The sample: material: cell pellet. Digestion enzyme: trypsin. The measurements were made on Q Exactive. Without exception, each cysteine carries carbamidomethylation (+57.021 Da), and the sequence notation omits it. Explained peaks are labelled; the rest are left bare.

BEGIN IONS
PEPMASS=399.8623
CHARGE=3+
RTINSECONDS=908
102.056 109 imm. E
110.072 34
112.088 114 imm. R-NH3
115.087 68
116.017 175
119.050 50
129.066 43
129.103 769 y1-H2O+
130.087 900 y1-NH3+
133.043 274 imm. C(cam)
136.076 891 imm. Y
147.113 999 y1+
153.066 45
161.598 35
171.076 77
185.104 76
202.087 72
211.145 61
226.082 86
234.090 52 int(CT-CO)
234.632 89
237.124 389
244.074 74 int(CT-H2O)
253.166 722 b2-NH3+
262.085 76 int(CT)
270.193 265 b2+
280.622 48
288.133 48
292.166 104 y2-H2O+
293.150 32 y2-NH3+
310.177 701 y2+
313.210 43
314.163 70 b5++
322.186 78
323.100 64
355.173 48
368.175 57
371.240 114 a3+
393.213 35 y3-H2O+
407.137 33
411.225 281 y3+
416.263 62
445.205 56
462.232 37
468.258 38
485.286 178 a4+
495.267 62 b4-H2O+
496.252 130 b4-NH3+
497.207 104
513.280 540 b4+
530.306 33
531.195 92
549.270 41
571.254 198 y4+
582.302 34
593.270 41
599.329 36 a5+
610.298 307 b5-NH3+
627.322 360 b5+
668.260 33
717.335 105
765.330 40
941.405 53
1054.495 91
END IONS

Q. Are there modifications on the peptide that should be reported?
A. No modifications to list.

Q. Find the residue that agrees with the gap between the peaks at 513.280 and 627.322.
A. Between the peaks lies a gap of 114.042, matching asparagine (N), for which the residue mass is 114.043.

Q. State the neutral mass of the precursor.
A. (m/z − 1.00728) × 3 = 1196.565 Da.

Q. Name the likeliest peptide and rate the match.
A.
1. LRENNCTYK - 99%

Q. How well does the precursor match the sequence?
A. m/z calculated: 399.8609. Resulting error: +3.6 ppm.